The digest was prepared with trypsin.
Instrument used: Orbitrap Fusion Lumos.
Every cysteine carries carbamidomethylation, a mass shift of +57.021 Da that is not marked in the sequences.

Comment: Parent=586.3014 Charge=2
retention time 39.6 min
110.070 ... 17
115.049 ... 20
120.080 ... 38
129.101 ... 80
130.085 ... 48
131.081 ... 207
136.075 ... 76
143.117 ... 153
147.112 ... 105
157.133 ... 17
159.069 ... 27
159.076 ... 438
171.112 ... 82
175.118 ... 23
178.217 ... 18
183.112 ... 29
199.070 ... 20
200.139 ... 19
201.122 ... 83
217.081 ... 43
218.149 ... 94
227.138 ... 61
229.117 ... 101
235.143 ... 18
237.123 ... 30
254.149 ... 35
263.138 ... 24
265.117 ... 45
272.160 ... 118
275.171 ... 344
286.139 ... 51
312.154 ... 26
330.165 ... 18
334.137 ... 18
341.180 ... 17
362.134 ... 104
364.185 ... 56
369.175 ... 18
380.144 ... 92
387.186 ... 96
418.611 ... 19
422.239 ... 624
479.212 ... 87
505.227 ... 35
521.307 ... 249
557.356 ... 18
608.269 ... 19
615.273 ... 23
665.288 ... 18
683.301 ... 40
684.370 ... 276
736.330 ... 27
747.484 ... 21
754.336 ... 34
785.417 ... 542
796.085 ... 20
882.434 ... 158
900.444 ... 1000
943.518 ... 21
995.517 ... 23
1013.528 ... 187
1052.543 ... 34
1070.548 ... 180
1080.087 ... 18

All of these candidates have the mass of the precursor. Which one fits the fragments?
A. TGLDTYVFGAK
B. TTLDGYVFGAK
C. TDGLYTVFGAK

A

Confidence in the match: very strong, 99%
Annotation: immonium F at 120.08, y1-H2O at 129.10, y1-NH3 at 130.09, a2 at 131.08, immonium Y at 136.08, internal GL-CO at 143.12, y1 at 147.11, b2 at 159.08, internal GL at 171.11, internal DT-H2O at 199.07, y2-H2O at 200.14, y2-NH3 at 201.12, internal DT at 217.08, y2 at 218.15, internal LD at 229.12, internal YV-CO at 235.14, internal TY-CO at 237.12, b3-H2O at 254.15, internal YV at 263.14, internal TY at 265.12, b3 at 272.16, y3 at 275.17, internal GLD at 286.14, internal LDT-H2O at 312.15, internal LDT at 330.17, internal DTY-H2O at 362.13, internal TYV at 364.19, b4-H2O at 369.18, internal DTY at 380.14, b4 at 387.19, y4 at 422.24, internal DTYV at 479.21, y5 at 521.31, y6 at 684.37, y7 at 785.42, y8-H2O at 882.43, y8 at 900.44, y9-H2O at 995.52, y9 at 1013.53, y10-H2O at 1052.54, y10 at 1070.55